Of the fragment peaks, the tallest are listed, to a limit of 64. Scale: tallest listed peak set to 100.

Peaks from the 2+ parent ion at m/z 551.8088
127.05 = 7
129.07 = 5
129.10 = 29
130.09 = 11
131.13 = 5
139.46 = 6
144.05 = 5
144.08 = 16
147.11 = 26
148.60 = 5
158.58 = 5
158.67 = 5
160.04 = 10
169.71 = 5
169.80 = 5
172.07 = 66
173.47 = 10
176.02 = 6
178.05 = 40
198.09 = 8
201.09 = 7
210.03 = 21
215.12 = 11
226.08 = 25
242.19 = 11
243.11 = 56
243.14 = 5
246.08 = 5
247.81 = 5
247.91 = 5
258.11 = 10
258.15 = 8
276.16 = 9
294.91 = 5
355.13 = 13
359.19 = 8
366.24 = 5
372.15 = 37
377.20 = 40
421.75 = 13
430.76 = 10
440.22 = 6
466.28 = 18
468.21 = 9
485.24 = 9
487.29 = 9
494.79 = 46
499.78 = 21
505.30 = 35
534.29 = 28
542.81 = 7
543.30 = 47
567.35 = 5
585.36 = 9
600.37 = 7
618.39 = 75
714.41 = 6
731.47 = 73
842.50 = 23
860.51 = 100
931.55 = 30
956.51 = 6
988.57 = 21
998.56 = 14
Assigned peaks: 147.11 -> y(1), 276.16 -> y(2), 377.20 -> y(3), 505.30 -> y(4), 618.39 -> y(5), 731.47 -> y(6), 366.24 -> y(6)²⁺, 860.51 -> y(7), 430.76 -> y(7)²⁺, 931.55 -> y(8), 466.28 -> y(8)²⁺, 988.57 -> y(9), 494.79 -> y(9)²⁺, 172.07 -> b(2), 243.11 -> b(3), 372.15 -> b(4), 485.24 -> b(5), 956.51 -> b(9), 129.10 -> y(1)-H2O, 130.09 -> y(1)-NH3, 258.15 -> y(2)-H2O, 359.19 -> y(3)-H2O, 487.29 -> y(4)-H2O, 600.37 -> y(5)-H2O, 842.50 -> y(7)-H2O, 421.75 -> y(7)-H2O²⁺, 226.08 -> b(3)-NH3, 355.13 -> b(4)-NH3, 468.21 -> b(5)-NH3, 144.08 -> a(2), 215.12 -> a(3), 542.81 -> prec-H2O²⁺, 543.30 -> prec-NH3²⁺, 129.07 -> internal-GA, 201.09 -> internal-AE, 242.19 -> internal-LK, 243.14 -> internal-EI, 258.11 -> internal-GAE
Rank 1: NGAEILKTEK, 99%
Calculated mass: 1101.6030 Da | Intensity explained: 79% | Bond coverage: 9 of 9 | Protein match: Small ribosomal subunit protein bS6 (RpsF, Q1Q7G9) | Organism: Kuenenia stuttgartiensis | Residues whose order the peaks leave open: none

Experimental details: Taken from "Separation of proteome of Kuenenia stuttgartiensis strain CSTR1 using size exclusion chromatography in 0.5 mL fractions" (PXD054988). Taxon: Candidatus Kuenenia stuttgartensis. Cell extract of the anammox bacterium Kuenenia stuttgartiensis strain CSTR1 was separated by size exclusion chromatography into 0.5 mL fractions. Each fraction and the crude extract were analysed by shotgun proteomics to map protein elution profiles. The sample: run type: fraction series; strain: CSTR1; material: cell extract; extract: size exclusion fraction F18 (0.5 mL); fraction: F18. Peptides were generated by digestion with trypsin. MS instrument: Orbitrap Fusion | fragmentation: HCD.